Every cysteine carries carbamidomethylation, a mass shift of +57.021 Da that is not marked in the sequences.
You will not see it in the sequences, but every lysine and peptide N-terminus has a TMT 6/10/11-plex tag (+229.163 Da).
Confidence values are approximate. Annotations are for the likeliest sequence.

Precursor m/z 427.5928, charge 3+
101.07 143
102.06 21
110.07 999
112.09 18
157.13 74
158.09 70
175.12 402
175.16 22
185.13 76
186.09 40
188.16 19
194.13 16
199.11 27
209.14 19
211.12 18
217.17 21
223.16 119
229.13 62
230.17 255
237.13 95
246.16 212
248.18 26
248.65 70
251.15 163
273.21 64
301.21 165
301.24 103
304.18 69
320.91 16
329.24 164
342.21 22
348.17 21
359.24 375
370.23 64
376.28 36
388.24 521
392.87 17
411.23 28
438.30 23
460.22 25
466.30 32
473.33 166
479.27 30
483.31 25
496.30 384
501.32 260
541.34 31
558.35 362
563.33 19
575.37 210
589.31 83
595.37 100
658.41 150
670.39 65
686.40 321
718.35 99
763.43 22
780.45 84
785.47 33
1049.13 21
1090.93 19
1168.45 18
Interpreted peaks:
* 175.12 = y1
* 246.16 = y2
* 359.24 = y3
* 496.30 = y4
* 248.65 = y4++
* 595.37 = y5
* 780.45 = y7
* 301.21 = b1
* 388.24 = b2
* 501.32 = b3
* 558.35 = b4
* 686.40 = b5
* 785.47 = b6
* 158.09 = y1-NH3
* 229.13 = y2-NH3
* 342.21 = y3-NH3
* 479.27 = y4-NH3
* 763.43 = y7-NH3
* 370.23 = b2-H2O
* 483.31 = b3-H2O
* 273.21 = a1
* 473.33 = a3
* 157.13 = internal-LA-CO
* 185.13 = internal-LA
* 186.09 = internal-GQ
* 209.14 = internal-VH-CO
* 223.16 = internal-HL-CO
* 237.13 = internal-VH
* 251.15 = internal-HL
* 101.07 = imm Q
* 110.07 = imm H
* 112.09 = imm R-NH3
* 230.17 = whole tag
Peptide: ASIGQVHLAR
Assignment confidence: 99%
Not ruled out: none close
Precursor mass error: +0.2 ppm
Matched intensity: 80%
Protein match: Atypical kinase COQ8A, mitochondrial (COQ8A, Q8NI60)
Precursor neutral mass: 1279.757 Da
Specificity: one end was not made by the enzyme
Residues whose order the peaks leave open: none

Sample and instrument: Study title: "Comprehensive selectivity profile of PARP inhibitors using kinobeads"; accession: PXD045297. Organism: Homo sapiens. Peptides were produced with trypsin as the protease.